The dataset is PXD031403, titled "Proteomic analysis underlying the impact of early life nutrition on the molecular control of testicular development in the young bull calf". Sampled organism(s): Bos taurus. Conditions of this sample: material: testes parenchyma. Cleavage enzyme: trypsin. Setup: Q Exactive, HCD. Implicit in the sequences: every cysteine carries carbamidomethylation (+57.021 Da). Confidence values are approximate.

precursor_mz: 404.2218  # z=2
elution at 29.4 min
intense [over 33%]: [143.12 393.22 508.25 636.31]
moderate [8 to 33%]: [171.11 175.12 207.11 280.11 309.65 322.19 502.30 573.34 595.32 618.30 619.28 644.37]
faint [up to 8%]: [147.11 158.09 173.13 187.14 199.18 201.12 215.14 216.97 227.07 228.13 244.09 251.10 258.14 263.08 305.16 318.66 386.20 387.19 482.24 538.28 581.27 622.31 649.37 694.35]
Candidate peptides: {"YAGEVLR": "75%", "LSVEGFR": "10%"}
Measured neutral mass: 806.429 Da
Fragment matches, taking the likeliest candidate:
ion	m/z
y1-NH3	158.09
y1	175.12
a2	207.11
y5	573.34
y6	644.37